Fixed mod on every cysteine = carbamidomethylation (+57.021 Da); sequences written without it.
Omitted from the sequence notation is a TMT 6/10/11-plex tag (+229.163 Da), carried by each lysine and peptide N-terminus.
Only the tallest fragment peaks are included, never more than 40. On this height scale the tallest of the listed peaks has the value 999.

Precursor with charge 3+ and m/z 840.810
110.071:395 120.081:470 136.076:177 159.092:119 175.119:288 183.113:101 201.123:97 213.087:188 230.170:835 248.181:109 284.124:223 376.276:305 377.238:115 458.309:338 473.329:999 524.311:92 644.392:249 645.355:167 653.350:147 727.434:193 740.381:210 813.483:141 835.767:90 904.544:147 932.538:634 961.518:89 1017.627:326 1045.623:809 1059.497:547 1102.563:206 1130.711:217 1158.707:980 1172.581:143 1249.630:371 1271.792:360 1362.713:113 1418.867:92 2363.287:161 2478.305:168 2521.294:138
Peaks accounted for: [(120.081, "immonium F"), (159.092, "immonium W"), (175.119, "y1"), (230.170, "whole tag"), (458.309, "y4"), (904.544, "a4"), (932.538, "b4"), (1017.627, "a5"), (1045.623, "b5"), (1102.563, "y10"), (1130.711, "a6"), (1158.707, "b6"), (1249.630, "y11"), (1271.792, "b7"), (1362.713, "y12"), (1418.867, "b8")]
Sequence: CKGQLLIFGATNWDLIGR 90%
Mods: only the fixed ones | Theoretical neutral mass: 2519.4088 Da | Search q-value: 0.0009 | From protein: Protein RCC2 (RCC2, Q9P258) | Protein positions: 102-119 | Taxon: Homo sapiens

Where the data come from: This one is from Homo sapiens. Sample details: material: esophageal biopsy; multiplexed: Barrett's esophagus, paired adjacent normal and non-Barrett's control biopsies. The protein sample was treated with trypsin for digestion. Measured on Q Exactive HF-X. Charge deconvolution was applied to those fragments whose charge was readable.